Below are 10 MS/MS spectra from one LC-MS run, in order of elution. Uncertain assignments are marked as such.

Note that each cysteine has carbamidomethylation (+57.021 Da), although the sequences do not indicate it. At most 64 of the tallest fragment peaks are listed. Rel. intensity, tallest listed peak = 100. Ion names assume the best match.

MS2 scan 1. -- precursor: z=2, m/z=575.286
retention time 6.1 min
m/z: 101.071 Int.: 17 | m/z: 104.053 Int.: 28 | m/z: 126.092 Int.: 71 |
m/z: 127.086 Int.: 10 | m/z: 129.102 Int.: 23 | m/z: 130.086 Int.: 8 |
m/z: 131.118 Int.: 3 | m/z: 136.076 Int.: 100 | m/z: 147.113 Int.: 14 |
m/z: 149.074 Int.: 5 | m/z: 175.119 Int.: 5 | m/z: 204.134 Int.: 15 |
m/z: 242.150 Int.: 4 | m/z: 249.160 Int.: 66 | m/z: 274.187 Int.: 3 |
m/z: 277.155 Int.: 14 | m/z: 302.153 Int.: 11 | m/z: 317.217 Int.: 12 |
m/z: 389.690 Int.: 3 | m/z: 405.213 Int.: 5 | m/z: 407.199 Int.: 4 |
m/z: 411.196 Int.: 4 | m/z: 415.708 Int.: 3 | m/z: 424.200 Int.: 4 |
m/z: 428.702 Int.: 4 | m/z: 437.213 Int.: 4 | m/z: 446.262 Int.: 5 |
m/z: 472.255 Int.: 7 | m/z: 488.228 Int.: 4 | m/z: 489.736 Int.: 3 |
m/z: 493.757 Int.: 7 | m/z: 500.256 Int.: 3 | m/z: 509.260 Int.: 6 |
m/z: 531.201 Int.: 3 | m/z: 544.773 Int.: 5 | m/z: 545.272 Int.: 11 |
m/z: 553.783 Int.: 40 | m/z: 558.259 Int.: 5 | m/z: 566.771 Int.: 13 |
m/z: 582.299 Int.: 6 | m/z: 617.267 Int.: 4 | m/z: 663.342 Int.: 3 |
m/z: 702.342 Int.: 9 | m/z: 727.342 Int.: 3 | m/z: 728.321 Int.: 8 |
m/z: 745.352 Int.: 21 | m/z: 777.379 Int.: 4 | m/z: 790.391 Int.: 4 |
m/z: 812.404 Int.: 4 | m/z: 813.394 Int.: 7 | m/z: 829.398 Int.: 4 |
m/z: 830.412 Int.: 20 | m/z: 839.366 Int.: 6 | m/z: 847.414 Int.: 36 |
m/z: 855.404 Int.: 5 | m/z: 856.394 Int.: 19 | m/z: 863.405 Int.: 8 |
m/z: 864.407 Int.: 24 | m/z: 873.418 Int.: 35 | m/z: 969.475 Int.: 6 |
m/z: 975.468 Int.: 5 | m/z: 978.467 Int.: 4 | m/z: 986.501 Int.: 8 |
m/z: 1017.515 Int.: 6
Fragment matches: no ion series assigned
Best match: not identified

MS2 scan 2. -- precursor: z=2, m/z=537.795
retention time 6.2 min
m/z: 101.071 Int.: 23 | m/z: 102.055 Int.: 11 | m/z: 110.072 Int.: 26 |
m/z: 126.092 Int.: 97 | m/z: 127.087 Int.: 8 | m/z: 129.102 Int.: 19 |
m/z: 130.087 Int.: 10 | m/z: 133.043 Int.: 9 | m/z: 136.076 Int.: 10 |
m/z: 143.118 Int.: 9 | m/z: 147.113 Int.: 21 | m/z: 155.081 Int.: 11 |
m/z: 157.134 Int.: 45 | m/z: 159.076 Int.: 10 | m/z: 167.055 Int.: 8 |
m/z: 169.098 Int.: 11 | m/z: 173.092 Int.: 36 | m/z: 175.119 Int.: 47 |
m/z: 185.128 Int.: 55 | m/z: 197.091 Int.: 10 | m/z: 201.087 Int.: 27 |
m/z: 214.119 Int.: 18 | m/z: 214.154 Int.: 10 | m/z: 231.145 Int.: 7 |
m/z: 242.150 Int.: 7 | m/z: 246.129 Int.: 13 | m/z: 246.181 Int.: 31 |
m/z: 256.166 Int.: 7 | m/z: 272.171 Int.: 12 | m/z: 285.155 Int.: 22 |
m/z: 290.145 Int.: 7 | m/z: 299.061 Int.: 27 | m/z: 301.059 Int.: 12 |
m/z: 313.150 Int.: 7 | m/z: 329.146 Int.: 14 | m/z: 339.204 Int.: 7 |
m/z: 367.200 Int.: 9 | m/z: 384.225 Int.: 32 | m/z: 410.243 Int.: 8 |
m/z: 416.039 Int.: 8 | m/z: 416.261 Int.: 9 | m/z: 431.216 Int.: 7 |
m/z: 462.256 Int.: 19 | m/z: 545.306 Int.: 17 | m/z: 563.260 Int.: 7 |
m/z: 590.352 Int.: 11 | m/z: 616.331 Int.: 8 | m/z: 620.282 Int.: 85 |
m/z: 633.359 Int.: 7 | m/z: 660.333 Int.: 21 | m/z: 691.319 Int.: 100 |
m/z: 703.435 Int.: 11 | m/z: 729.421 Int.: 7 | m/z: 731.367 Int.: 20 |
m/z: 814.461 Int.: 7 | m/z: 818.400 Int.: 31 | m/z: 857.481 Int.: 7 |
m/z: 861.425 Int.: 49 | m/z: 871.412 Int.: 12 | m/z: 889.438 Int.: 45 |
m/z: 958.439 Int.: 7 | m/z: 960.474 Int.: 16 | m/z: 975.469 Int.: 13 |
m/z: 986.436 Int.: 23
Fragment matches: 101.071 [imm. Q]; 102.055 [imm. E]; 129.102 [y(1)-H2O]; 130.087 [y(1)-NH3]; 147.113 [y(1)]; 173.092 [a(2)]; 201.087 [b(2)]; 246.181 [y(2)]; 329.146 [b(3)]; 462.256 [y(4)]; 616.331 [y(5)-NH3]; 633.359 [y(5)]; 729.421 [y(6)-NH3]; 857.481 [y(7)-NH3]
Best match: AEQLK(+43.01)TDVK
Reliability: 40%
Other candidates: another sequence or form - 60%

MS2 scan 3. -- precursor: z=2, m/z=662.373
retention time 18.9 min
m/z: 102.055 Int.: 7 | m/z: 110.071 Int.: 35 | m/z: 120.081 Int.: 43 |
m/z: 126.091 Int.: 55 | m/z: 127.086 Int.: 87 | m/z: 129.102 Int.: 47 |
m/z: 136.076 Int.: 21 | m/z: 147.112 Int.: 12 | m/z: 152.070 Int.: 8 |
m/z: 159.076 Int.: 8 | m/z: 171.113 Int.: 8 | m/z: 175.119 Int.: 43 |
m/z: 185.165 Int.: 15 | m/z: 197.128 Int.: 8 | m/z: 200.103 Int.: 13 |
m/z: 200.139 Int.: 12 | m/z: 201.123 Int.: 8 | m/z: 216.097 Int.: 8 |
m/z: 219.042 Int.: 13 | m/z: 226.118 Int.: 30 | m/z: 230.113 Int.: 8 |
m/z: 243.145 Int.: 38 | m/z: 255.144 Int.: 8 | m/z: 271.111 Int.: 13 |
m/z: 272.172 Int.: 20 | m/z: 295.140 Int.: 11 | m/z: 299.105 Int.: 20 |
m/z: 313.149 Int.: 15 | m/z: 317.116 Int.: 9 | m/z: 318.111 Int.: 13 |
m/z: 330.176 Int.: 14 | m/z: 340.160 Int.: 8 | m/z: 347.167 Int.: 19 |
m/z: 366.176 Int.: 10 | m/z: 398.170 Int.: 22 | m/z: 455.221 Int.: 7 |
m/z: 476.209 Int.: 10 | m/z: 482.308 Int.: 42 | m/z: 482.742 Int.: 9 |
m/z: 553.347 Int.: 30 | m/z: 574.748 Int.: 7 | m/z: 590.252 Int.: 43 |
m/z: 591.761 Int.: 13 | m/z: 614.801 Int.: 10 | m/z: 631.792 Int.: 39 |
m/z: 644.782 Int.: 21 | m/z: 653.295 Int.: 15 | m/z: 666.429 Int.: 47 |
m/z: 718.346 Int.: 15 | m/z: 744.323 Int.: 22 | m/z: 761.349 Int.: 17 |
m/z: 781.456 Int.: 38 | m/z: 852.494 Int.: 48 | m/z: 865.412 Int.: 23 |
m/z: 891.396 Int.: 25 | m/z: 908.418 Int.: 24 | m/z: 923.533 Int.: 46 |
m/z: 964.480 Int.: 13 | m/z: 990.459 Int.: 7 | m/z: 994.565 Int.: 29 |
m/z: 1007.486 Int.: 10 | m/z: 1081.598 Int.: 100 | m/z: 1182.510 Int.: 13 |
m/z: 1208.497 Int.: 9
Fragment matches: 175.119 [y(1)]; 226.118 [b(2)-NH3]; 230.113 [internal-SAA]; 243.145 [b(2)]; 255.144 [y(2)-NH3]; 272.172 [y(2)]; 313.149 [b(3)-NH3]; 330.176 [b(3)]; 455.221 [b(5)-NH3]; 482.308 [y(4)]; 553.347 [y(5)]; 666.429 [y(6)]; 781.456 [y(7)]; 852.494 [y(8)]; 923.533 [y(9)]; 994.565 [y(10)]; 1081.598 [y(11)]
Best match: AK(+43.01)SAAADLAPLPR
Reliability: 85%
Other candidates: (+43.01)-AKSAAADLAPLPR - 5%
The doubt is over which residue is modified.
Molecular formula: C57H98N18O18; Protein's organism: Streptomyces coelicolor

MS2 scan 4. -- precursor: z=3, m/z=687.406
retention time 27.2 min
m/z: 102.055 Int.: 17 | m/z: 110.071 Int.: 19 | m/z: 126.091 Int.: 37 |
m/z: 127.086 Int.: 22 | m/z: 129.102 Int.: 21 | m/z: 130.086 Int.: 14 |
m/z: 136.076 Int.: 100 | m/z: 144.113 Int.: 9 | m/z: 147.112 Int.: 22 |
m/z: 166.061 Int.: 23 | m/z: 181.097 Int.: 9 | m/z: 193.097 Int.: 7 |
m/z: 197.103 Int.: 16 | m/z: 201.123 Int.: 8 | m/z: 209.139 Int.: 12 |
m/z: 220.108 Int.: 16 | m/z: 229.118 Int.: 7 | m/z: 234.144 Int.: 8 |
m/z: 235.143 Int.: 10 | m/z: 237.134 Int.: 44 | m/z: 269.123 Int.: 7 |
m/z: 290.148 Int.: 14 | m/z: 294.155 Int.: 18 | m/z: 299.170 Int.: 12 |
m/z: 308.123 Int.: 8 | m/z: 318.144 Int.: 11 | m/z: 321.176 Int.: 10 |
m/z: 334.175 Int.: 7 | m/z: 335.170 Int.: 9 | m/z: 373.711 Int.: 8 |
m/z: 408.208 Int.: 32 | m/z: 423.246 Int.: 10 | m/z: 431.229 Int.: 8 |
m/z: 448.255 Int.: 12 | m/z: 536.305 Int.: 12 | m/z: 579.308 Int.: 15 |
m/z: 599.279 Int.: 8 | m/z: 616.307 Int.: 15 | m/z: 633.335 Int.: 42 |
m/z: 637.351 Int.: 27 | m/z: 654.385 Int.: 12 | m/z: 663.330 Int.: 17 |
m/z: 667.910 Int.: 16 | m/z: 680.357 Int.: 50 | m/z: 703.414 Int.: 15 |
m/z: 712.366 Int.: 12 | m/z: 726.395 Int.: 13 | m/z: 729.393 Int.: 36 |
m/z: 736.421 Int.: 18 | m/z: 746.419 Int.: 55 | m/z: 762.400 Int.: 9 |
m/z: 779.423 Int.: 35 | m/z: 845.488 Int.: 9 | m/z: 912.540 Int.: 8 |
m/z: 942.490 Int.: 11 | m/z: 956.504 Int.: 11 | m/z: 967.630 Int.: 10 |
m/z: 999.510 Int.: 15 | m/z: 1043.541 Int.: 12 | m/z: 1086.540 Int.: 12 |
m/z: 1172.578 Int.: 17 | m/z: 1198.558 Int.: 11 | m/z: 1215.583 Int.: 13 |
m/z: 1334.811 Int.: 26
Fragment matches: 102.055 [imm. E]; 110.071 [imm. H]; 126.091 [imm. K(ac)-NH3]; 129.102 [y(1)-H2O]; 130.086 [y(1)-NH3]; 136.076 [imm. Y]; 147.112 [y(1)]; 209.139 [a(2)]; 237.134 [b(2)]; 269.123 [internal-PGN]; 294.155 [b(3)]; 431.229 [internal-YK(+42.01)P]; 654.385 [y(17) 3+]; 667.910 [y(12) 2+]; 726.395 [b(6)]; 912.540 [y(16) 2+]; 967.630 [y(8)]; 1334.811 [y(12)]
Best match: VHGVYK(+42.01)PGNVVLRPELLK
Reliability: 75%
Other candidates: another sequence or form - 25%

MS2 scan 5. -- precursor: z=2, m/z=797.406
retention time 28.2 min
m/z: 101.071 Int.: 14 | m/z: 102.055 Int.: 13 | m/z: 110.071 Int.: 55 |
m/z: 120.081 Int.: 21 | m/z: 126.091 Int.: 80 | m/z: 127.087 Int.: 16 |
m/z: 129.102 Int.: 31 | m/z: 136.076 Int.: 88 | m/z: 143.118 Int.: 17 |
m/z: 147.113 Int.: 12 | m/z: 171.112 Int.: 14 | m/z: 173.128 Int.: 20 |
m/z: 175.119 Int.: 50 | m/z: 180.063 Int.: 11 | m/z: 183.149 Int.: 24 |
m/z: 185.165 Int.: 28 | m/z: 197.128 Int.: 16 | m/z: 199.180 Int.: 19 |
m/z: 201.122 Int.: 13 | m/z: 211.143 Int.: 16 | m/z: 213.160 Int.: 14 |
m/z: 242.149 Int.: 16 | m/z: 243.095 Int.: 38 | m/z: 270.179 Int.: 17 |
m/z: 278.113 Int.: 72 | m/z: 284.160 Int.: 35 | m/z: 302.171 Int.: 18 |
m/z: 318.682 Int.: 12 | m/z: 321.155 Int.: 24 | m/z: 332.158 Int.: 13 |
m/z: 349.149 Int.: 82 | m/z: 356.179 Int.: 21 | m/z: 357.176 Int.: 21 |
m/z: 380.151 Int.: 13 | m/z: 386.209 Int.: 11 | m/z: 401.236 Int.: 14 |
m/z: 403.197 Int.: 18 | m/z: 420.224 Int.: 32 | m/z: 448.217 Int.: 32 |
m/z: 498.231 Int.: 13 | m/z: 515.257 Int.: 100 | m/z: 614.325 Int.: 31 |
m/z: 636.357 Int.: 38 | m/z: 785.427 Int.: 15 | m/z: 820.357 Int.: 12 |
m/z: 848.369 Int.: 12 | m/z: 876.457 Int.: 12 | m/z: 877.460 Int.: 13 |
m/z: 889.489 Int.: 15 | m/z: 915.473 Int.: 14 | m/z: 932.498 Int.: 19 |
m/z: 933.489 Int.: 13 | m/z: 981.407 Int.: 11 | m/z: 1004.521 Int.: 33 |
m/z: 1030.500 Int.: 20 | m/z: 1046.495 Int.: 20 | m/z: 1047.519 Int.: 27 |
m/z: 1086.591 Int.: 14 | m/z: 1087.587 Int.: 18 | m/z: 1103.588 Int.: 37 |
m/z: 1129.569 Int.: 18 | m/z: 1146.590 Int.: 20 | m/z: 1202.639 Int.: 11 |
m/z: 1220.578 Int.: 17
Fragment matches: 102.055 [imm. E]; 120.081 [imm. F]; 136.076 [imm. Y]; 175.119 [y(1)]; 270.179 [internal-AVV]; 278.113 [b(3)]; 321.155 [a(4)]; 349.149 [b(4)]; 420.224 [a(5)]; 448.217 [b(5)]; 498.231 [y(4)-NH3]; 515.257 [y(4)]; 614.325 [y(5)]; 785.427 [y(6)]; 915.473 [y(7)-NH3]; 932.498 [y(7)]; 1030.500 [y(8)-NH3]; 1047.519 [y(8)]; 1129.569 [y(9)-NH3]; 1146.590 [y(9)]
Best match: GGYAVVDFK(+43.01)VPNER
Reliability: 90%
Molecular formula: C71H108N20O22; Protein's organism: Streptomyces coelicolor

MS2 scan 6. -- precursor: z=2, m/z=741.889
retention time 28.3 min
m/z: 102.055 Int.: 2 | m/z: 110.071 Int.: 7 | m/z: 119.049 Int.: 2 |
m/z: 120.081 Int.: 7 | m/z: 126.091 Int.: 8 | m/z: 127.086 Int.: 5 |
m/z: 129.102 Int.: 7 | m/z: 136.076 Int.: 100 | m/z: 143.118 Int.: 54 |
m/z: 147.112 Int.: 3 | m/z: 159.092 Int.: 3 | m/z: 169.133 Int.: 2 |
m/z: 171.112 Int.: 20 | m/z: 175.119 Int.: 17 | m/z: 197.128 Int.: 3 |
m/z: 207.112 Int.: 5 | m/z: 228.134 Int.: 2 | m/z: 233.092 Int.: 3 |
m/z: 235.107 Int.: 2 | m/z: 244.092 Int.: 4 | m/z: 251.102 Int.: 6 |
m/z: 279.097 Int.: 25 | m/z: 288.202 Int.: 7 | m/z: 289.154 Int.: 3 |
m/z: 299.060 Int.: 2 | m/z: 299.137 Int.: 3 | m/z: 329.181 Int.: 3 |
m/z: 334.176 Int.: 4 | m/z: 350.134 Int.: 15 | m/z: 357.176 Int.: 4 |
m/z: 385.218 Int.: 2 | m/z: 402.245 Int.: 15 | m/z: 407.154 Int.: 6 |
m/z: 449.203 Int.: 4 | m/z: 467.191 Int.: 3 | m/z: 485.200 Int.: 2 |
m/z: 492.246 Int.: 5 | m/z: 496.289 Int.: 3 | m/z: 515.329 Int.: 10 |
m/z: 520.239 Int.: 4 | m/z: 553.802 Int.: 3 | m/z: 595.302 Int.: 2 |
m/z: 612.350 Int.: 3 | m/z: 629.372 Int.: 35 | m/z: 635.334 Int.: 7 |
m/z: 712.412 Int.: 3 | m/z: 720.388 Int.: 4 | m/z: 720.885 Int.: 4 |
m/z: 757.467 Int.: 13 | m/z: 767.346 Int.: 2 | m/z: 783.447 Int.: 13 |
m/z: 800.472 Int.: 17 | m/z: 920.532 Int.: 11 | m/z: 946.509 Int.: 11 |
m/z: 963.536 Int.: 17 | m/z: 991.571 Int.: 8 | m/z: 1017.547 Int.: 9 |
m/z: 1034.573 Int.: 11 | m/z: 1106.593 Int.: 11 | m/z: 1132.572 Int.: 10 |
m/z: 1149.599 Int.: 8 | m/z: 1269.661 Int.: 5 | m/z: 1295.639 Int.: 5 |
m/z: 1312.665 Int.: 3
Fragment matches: 136.076 [imm. Y]; 143.118 [a(2)]; 171.112 [b(2)]; 175.119 [y(1)]; 207.112 [internal-AY-CO]; 228.134 [internal-NL]; 235.107 [internal-AY]; 251.102 [internal-YD-CO]; 279.097 [internal-YD]; 288.202 [y(2)]; 334.176 [b(3)]; 350.134 [internal-YDA]; 385.218 [y(3)-NH3]; 402.245 [y(3)]; 449.203 [b(4)]; 492.246 [a(5)]; 515.329 [y(4)]; 520.239 [b(5)]; 612.350 [y(5)-NH3]; 629.372 [y(5)]; 783.447 [y(6)-NH3]; 800.472 [y(6)]; 946.509 [y(7)-NH3]; 963.536 [y(7)]; 1017.547 [y(8)-NH3]; 1034.573 [y(8)]; 1132.572 [y(9)-NH3]; 1149.599 [y(9)]; 1295.639 [y(10)-NH3]; 1312.665 [y(10)]
Best match: GIYDAYK(+43.01)NLNLR
Reliability: 90%
Molecular formula: C66H103N19O20; Protein's organism: Streptomyces coelicolor

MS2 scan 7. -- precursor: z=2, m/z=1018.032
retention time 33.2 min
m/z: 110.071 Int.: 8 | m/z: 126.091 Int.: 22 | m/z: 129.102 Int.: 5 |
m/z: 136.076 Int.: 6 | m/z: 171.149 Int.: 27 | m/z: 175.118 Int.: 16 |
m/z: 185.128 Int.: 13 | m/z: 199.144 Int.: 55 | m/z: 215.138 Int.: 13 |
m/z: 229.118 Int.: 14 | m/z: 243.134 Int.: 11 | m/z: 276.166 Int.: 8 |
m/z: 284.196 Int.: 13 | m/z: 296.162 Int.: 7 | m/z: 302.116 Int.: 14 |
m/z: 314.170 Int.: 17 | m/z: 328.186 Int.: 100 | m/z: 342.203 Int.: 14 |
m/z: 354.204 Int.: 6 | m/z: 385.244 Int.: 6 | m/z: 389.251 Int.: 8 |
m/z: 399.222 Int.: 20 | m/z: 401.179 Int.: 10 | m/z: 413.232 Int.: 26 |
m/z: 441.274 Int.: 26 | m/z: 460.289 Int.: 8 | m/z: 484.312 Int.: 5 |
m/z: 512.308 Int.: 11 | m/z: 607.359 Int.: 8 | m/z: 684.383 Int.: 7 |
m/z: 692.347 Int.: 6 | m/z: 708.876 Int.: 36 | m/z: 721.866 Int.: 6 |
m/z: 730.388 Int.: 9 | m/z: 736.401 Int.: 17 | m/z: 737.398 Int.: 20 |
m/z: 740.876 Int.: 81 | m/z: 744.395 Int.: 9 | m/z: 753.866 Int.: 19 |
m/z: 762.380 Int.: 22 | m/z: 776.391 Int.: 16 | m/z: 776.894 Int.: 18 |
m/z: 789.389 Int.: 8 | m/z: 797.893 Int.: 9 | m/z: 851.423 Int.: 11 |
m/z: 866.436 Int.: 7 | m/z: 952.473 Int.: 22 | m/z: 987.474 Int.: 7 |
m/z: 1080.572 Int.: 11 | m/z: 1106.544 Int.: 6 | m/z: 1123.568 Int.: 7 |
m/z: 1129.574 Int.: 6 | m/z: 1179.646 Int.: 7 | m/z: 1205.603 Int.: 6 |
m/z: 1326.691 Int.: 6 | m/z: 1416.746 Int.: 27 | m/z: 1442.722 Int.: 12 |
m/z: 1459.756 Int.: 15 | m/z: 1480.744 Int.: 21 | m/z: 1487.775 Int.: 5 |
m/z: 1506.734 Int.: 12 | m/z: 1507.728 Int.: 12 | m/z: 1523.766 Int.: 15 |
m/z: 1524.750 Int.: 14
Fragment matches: no ion series assigned
Best match: no reliable match

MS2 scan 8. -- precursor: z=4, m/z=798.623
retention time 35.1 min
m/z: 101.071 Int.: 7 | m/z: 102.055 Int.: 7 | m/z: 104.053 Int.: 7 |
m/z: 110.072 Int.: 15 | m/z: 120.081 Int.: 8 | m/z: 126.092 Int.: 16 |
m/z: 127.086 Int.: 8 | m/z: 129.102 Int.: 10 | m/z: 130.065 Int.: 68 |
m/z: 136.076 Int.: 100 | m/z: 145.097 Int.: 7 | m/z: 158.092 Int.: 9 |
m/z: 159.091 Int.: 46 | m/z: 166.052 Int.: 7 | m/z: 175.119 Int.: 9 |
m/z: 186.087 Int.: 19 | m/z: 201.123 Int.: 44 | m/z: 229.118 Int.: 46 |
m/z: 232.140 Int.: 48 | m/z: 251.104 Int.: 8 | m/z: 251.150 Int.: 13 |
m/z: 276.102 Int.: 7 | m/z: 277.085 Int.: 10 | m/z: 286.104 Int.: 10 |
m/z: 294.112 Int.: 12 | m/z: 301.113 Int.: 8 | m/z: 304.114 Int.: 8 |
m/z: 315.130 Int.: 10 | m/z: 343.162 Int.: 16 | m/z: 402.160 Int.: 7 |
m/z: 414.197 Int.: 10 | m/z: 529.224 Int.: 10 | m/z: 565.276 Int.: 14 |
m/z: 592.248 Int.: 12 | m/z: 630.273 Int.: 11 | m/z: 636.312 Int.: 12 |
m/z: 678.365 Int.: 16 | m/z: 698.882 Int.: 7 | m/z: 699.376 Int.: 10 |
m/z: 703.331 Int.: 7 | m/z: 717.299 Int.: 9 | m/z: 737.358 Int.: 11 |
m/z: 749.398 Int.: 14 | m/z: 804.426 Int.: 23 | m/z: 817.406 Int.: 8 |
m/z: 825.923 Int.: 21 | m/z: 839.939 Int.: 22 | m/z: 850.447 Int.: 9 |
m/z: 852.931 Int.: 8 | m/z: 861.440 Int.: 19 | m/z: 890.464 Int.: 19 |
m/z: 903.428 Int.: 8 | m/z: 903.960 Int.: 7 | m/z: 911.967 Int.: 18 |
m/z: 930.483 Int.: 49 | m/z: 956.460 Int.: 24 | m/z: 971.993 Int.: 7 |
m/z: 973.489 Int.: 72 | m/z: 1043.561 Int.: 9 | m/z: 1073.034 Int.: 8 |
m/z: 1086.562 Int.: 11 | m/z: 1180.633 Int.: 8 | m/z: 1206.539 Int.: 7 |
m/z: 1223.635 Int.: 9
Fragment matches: no ion series assigned
Best match: none found

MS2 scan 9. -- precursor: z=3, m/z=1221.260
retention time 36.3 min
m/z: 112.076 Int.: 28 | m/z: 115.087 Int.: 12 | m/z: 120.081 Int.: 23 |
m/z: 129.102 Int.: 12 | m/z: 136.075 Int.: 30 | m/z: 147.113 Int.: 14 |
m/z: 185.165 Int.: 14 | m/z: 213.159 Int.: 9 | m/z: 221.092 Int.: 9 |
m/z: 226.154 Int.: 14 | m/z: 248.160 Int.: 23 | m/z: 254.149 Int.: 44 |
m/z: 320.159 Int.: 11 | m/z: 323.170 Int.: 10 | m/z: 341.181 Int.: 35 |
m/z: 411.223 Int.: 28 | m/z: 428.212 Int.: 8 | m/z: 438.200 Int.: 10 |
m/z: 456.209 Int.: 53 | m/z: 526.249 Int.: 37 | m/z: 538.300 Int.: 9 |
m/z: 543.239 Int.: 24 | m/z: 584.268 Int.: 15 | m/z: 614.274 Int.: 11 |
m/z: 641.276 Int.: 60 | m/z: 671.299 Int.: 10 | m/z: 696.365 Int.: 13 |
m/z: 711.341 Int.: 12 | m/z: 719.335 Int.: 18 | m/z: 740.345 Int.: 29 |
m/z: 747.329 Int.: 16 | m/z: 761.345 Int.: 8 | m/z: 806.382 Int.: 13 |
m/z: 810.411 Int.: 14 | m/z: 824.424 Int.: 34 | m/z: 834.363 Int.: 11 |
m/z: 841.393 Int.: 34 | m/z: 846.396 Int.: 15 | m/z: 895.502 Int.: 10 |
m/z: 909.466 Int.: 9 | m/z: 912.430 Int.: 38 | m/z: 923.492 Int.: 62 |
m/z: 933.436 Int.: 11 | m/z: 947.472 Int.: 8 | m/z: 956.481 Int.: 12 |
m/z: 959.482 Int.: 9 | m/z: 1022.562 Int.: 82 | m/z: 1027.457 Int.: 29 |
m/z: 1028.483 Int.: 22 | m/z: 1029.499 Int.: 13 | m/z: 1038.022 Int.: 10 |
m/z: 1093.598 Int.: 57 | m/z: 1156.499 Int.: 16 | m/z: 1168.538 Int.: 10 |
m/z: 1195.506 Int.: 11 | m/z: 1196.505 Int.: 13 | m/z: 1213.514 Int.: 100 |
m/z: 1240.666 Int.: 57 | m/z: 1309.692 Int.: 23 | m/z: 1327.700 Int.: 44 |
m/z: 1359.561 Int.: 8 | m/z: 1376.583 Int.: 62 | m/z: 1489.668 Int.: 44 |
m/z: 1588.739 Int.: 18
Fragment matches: 120.081 [imm. F]; 129.102 [y(1)-H2O]; 136.075 [imm. Y]; 147.113 [y(1)]; 185.165 [a(2)]; 213.159 [b(2)]; 221.092 [internal-GY]; 226.154 [internal-PK(+27.99)-CO]; 248.160 [y(2)]; 254.149 [internal-PK(+27.99)]; 320.159 [internal-GYV]; 323.170 [internal-SPK(+27.99)-H2O]; 341.181 [internal-SPK(+27.99)]; 411.223 [y(3)]; 428.212 [internal-SPK(+27.99)S]; 456.209 [internal-PK(+27.99)SD]; 526.249 [y(4)]; 538.300 [b(5)]; 584.268 [internal-PK(+27.99)SDAG]; 641.276 [y(5)]; 696.365 [b(7)]; 740.345 [y(6)]; 824.424 [b(8)]; 841.393 [y(7)]; 895.502 [a(9)]; 912.430 [y(8)]; 923.492 [b(9)]; 947.472 [b(19)-NH3 2+]; 1022.562 [b(10)]; 1027.457 [y(9)]; 1093.598 [b(11)]; 1156.499 [y(10)]; 1195.506 [y(11)-H2O]; 1196.505 [y(11)-H2O isotope]; 1213.514 [y(11)]; 1240.666 [b(12)]; 1309.692 [b(13)-H2O]; 1327.700 [b(13)]; 1359.561 [y(12)-NH3]; 1376.583 [y(12)]; 1489.668 [y(13)]; 1588.739 [y(14)]
Best match: IVSTHGTQVVAFSPK(+27.99)SDAGYVLYGEDATVDDYTK
Reliability: 90%
Molecular formula: C163H245N39O57; Protein's organism: Streptomyces coelicolor

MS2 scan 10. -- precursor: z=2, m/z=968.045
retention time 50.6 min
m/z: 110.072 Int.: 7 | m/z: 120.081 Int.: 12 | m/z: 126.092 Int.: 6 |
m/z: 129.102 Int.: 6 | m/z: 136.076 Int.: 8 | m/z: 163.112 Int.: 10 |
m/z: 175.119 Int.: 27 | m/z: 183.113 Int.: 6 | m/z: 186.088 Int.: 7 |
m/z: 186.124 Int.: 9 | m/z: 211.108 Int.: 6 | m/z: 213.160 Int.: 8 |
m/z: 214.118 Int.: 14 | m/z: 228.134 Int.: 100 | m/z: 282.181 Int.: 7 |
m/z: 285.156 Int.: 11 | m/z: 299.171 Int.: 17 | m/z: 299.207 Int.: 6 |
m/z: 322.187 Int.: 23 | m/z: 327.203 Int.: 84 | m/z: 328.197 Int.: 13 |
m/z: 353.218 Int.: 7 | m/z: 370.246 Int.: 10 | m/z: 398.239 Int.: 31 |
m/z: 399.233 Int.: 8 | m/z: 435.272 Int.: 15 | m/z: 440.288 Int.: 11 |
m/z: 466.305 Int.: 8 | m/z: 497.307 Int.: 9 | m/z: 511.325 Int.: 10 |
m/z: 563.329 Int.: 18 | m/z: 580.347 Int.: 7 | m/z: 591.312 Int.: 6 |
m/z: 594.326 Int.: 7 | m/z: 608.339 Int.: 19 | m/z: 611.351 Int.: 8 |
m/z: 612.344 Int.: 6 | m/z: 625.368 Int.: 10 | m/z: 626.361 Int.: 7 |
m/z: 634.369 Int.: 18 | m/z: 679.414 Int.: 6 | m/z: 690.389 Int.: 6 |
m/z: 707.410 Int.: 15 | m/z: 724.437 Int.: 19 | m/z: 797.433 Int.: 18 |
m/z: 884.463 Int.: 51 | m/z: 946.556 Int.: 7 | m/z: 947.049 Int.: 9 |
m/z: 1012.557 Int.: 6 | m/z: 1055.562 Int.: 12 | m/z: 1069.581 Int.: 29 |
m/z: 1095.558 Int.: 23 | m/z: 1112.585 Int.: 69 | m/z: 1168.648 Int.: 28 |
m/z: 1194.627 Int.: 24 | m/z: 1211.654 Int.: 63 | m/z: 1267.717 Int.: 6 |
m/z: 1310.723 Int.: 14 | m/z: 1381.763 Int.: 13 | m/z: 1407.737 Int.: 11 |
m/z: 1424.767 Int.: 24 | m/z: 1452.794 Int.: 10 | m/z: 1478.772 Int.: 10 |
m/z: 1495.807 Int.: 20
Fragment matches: 120.081 [imm. F]; 136.076 [imm. Y]; 175.119 [y(1)]; 186.088 [internal-AN]; 186.124 [internal-NV-CO]; 211.108 [b(2)-NH3]; 213.160 [internal-VL]; 214.118 [internal-NV]; 228.134 [b(2)]; 285.156 [internal-ANV]; 299.171 [internal-LAN]; 299.207 [a(3)]; 322.187 [y(2)]; 327.203 [b(3)]; 328.197 [internal-VGK(+43.01)]; 398.239 [internal-NVLA]; 435.272 [y(3)]; 440.288 [b(4)]; 511.325 [b(5)]; 563.329 [y(4)]; 608.339 [b(6)-NH3]; 625.368 [b(6)]; 634.369 [y(5)]; 707.410 [b(7)-NH3]; 724.437 [b(7)]; 797.433 [y(6)]; 884.463 [y(7)]; 1055.562 [y(8)]; 1095.558 [y(9)-NH3]; 1112.585 [y(9)]; 1194.627 [y(10)-NH3]; 1211.654 [y(10)]; 1310.723 [y(11)]; 1407.737 [y(12)-NH3]; 1424.767 [y(12)]; 1478.772 [y(13)-NH3]; 1495.807 [y(13)]
Best match: LNVLANVVGK(+43.01)SYAQIFR
Reliability: 90%
Molecular formula: C88H143N25O24; Protein's organism: Streptomyces coelicolor

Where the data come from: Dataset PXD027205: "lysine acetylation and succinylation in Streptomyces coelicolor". organism=Streptomyces coelicolor. Sample details: strain: M145; material: mycelium cells; medium: TSB with 50 mM glucose; time: log phase, 2 days. Enzyme used for proteolysis: trypsin. Fragmentation was carried out by HCD, with Q Exactive HF-X as the instrument.